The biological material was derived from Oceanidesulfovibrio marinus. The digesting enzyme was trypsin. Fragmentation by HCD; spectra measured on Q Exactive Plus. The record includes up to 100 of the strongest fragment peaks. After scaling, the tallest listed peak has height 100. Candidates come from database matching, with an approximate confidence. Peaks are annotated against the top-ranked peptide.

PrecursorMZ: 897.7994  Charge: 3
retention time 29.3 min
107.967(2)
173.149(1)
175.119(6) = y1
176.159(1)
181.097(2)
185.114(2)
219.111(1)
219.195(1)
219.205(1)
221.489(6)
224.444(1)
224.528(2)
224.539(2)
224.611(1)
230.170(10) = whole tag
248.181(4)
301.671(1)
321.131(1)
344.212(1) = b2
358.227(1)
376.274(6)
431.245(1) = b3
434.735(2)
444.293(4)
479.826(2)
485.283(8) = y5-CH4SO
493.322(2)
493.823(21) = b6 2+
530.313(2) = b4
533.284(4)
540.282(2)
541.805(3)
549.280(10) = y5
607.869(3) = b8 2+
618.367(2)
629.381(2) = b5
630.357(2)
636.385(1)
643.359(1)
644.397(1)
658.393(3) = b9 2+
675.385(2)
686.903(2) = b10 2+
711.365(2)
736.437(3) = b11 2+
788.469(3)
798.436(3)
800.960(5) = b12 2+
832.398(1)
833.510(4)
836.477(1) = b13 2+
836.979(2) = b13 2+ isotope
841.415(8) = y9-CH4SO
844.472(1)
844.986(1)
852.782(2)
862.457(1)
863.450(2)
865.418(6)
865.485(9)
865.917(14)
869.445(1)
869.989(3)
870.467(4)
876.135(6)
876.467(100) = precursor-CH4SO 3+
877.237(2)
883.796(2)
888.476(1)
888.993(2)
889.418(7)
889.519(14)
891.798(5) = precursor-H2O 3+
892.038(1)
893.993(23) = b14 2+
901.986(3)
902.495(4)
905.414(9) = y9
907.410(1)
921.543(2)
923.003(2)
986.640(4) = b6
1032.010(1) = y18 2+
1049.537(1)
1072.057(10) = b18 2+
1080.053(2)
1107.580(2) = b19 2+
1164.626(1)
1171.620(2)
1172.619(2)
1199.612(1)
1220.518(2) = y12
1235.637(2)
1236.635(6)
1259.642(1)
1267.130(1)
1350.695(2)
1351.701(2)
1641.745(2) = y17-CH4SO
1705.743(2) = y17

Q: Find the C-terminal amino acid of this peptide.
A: Residue: arginine (R).

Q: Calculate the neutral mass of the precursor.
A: That works out to 2690.376 Da: (m/z − 1.00728) × 3.

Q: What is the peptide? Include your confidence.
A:
#1 [+229.1629]-GGSVVK[+229.1629]PMTGVEADGPSDAGVM[+15.9949]R	almost certain

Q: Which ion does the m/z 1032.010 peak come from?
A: The peak at m/z 1032.010 belongs to y18 2+, i.e. the last 18 residues (KPMTGVEADGPSDAGVMR), charge 2+.

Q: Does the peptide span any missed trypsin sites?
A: No site was missed.